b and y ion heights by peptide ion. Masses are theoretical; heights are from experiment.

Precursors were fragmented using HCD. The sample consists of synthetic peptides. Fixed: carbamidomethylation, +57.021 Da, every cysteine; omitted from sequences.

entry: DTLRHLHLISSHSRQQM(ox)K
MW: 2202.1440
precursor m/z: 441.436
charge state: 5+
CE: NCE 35
MZ,abundance,label
147.11,62,y1+
217.08,16,b2+
291.83,3,b7+++
294.15,6,y2+
310.82,5,y7+++
312.17,9,b5++
368.71,6,b6++
397.20,18,y6++
437.24,100,b7++
465.73,14,y7++
486.27,38,b4+
489.92,3,y12+++
493.78,35,b8++
509.25,6,y8++
550.32,5,b9++
552.76,19,y9++
593.84,4,b10++
609.31,9,y10++
623.33,37,b5+
625.34,8,y15+++
637.34,4,b16+++
736.41,42,b6+
793.40,6,y6+
873.47,9,b7+

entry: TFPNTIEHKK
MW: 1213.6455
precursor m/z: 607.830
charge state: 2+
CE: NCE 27
MZ,abundance,label
147.11,3,y1+
249.12,9,b2+
275.21,1,y2+
412.27,1,y3+
435.25,1,y7++
483.77,100,y8++
541.31,1,y4+
557.31,4,y9++
654.39,1,y5+
755.44,4,y6+
869.48,4,y7+
966.54,34,y8+

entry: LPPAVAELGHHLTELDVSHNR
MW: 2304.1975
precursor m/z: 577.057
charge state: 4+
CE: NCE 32
MZ,abundance,label
175.12,12,y1+
211.14,72,b2+
257.13,15,y4++
306.66,9,y5++
364.18,11,y6++
426.22,20,y3+
513.25,45,y4+
535.76,9,y9++
543.28,11,y14+++
592.31,15,y10++
609.97,12,y16+++
612.32,35,y5+
643.00,15,y17+++
660.84,24,y11++
666.68,9,y18+++
699.03,100,y19+++
727.35,20,y6+
731.38,11,y20+++
733.39,13,b14++
757.88,14,y13++
814.42,16,y14++
840.43,16,y7+
878.94,19,y15++
914.46,59,y16++
963.99,40,y17++
969.47,13,y8+
999.51,30,y18++
1070.52,26,y9+
1183.61,11,y10+

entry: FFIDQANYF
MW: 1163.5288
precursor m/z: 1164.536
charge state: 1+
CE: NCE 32
MZ,abundance,label
295.14,100,b2+
329.15,7,y2+
408.23,17,b3+
523.26,30,b4+
651.31,11,b5+
722.35,22,b6+
836.39,5,b7+

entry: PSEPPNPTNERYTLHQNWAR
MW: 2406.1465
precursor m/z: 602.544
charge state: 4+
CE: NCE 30
MZ,abundance,label
175.12,2,y1+
185.09,10,b2+
314.13,10,b3+
337.67,1,y5++
406.20,3,y6++
411.19,2,b4+
432.24,1,y3+
546.28,4,y4+
578.61,1,b15+++
595.96,8,y14+++
621.30,1,b16+++
622.28,1,b6+
633.98,3,y15+++
666.33,15,y16+++
674.34,6,y5+
698.68,100,y17+++
737.37,1,y11++
741.69,1,y18+++
742.34,2,b13++
770.71,2,y19+++
794.39,3,y12++
798.89,2,b14++
811.40,1,y6+
844.92,2,y13++
867.42,1,b15++
893.44,13,y14++
950.46,3,y15++
998.99,11,y16++
1047.52,3,y17++